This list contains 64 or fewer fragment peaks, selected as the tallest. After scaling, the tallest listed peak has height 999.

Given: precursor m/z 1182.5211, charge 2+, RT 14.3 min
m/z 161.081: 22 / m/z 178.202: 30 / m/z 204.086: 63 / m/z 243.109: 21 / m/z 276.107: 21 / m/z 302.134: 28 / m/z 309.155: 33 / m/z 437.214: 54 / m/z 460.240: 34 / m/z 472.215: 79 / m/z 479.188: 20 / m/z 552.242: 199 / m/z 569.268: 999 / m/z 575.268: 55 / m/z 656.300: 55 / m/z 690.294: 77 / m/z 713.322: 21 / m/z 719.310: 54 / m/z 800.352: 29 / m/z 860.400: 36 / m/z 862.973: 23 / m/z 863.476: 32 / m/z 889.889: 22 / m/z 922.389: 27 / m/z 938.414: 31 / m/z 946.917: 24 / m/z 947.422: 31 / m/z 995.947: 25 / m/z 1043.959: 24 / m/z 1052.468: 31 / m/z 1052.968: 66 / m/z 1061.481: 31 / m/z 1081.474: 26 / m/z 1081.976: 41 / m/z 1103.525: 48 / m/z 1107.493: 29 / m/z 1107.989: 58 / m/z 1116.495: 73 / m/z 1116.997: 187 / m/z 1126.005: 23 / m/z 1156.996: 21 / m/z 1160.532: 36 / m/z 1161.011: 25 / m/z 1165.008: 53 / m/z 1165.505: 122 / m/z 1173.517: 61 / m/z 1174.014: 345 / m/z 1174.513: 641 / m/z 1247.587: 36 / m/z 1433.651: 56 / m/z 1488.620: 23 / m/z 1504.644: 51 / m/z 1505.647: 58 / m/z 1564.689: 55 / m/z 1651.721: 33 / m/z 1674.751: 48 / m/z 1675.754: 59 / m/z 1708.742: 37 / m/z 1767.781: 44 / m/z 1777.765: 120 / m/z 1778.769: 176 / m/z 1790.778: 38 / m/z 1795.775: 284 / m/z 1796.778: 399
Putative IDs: {"TTKEDDAVSRGSGEMSGSPPNQN": "very high"}
Modified residues: none
Theoretical neutral mass: 2363.0295 Da
Intensity explained: 86%
Bonds covered: 15 of 22
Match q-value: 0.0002
Source protein: Rubredoxin-like domain-containing protein (LOC112279162, A9RGA3)
Protein's organism: Physcomitrium patens
Measured neutral mass: 2363.028 Da
Residues the ladder does not order: K3-E4, A7-V8, S9-R10, G11-S12, G13-E14, P20-N21
Fragment matches:
472.215: y4
569.268: y5 +P
656.300: y6 +S
713.322: y7 +G
800.352: y8 +S
1504.644: y15
1674.751: y17 +AV
1081.474: y21²⁺
460.240: b4
575.268: b5 +D
690.294: b6 +D
860.400: b8 +AV
1103.525: b10 +SR
1247.587: b12 +GS
1433.651: b14 +GE
1564.689: b15 +M
1651.721: b16 +S
1708.742: b17 +G
1795.775: b18 +S
946.917: b19²⁺ +P
1052.468: b21²⁺ +PN
1116.495: b22²⁺ +Q
243.109: y2-H2O
552.242: y5-NH3
1777.765: b18-H2O
1043.959: b21-NH3²⁺
1107.493: b22-H2O²⁺
1107.989: b22-NH3²⁺
1767.781: a18
1173.517: precursor-H2O²⁺
1174.014: precursor-NH3²⁺
309.155: internal PPN
437.214: internal PPNQ
947.422: b19²⁺ 13C
1052.968: b21²⁺ 13C
1081.976: y21²⁺ 13C
1116.997: b22²⁺ 13C
1174.513: precursor-NH3²⁺ 13C
1505.647: y15 13C
1675.754: y17 13C
1778.769: b18-H2O 13C
1796.778: b18 13C

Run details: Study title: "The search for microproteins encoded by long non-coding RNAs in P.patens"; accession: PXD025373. The sample is from Physcomitrium patens. Sample details: material: gametophore; extract: endogenous peptides. No protease was added before measurement. Mass spectrometer Q Exactive HF, fragmentation HCD.